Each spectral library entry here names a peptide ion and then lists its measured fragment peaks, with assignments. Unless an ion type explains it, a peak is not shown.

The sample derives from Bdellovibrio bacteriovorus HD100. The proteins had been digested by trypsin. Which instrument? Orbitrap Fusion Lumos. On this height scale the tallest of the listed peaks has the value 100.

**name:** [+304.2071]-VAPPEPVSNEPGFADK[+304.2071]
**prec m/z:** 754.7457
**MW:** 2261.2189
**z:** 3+
155.081[10] "int. PG"
202.082[8] "int. SN"
227.103[3] "int. PE"
244.092[4] "int. NE"
266.150[9] "int. APP"
284.160[9] "int. PVS"
302.149[13] "int. PGF"
305.214[7] "intact tag"
324.155[11] "int. PPE"
331.124[10] "int. SNE"
376.287[11] "a1"
398.203[7] "int. PVSN"
404.282[44] "b1"
451.319[43] "y1"
469.766[44] "y6^2+"
475.319[100] "b2"
488.213[6] "int. PGFAD"
520.276[8] "int. PPEPV"
527.245[18] "int. PVSNE"
566.346[43] "y2"
572.374[8] "b3"
607.308[2] "int. PPEPVS"
637.383[47] "y3"
770.472[9] "a5"
784.451[13] "y4"
798.467[97] "b5"
841.472[19] "y5"
920.514[2] "y6-H2O"
938.525[60] "y6"
966.595[3] "a7"
994.588[10] "b7"
1049.561[3] "y7-H2O"
1063.606[2] "b8-H2O"
1067.567[2] "y7"
1081.619[3] "b8"
1195.665[2] "b9"
1268.635[3] "y9"
1324.699[5] "b10"
Probability: 99%

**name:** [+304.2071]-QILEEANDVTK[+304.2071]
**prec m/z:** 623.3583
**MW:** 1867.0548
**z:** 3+
230.076[8] "int. ND"
241.082[4] "int. EE-H2O"
243.133[6] "int. LE"
259.092[9] "int. EE"
301.114[6] "int. AND"
305.213[5] "intact tag"
372.175[3] "int. LEE"
405.278[3] "a1"
430.157[3] "int. EAND"
433.272[38] "b1"
451.319[38] "y1"
518.361[7] "a2"
534.357[2] "y2-H2O"
546.356[70] "b2"
552.366[100] "y2"
631.444[3] "a3"
651.434[18] "y3"
659.440[54] "b3"
760.489[4] "a4"
766.462[10] "y4"
788.482[48] "b4"
862.492[1] "y5-H2O"
863.476[2] "y5-NH3"
880.503[5] "y5"
889.535[3] "a5"
899.513[2] "b5-H2O"
917.525[25] "b5"
951.538[1] "y6"
970.557[1] "b6-H2O"
988.562[8] "b6"
1102.609[2] "b7"
1200.604[2] "b8-NH3"
1217.633[7] "b8"
Probability: 99%

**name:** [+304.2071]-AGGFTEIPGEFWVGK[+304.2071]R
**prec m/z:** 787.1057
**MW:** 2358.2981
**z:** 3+
284.123[6] "int. PGE"
305.213[8] "intact tag"
348.255[7] "a1"
376.251[19] "b1"
431.192[4] "int. PGEF"
433.271[6] "b2"
490.292[8] "b3"
548.831[14] "y6^2+"
609.367[5] "a4"
637.360[13] "b4"
647.413[8] "y3-NH3"
664.441[7] "y3"
690.389[41] "y9^2+"
720.396[8] "b5-H2O"
738.408[14] "b5"
746.483[4] "y4-NH3"
746.930[11] "y10^2+"
763.506[6] "y4"
839.454[5] "a6"
849.439[5] "b6-H2O"
861.977[5] "y12^2+"
867.449[55] "b6"
935.512[4] "y13^2+"
949.585[6] "y5"
952.539[5] "a7"
964.015[4] "y14^2+"
980.534[37] "b7"
992.532[10] "y15^2+"
1096.657[9] "y6"
1116.589[4] "b9-H2O"
1282.715[10] "y8"
1362.745[11] "y9-NH3"
1379.771[100] "y9"
1492.854[11] "y10"
1621.899[8] "y11"
1722.938[7] "y12"
Probability: 99%

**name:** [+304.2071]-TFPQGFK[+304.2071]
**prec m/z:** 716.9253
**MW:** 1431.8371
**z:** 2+
305.215[29] "intact tag"
378.270[6] "a1"
406.262[67] "b1"
440.762[7] "y5^2+"
451.320[47] "y1"
525.338[27] "a2"
535.318[16] "b2-H2O"
553.331[51] "b2"
598.387[15] "y2"
655.410[45] "y3"
707.923[15] "parent-H2O^2+"
778.445[13] "b4"
783.466[14] "y4"
835.468[16] "b5"
880.521[100] "y5"
954.535[9] "a6"
982.530[11] "b6"
1027.583[26] "y6"
Probability: 99%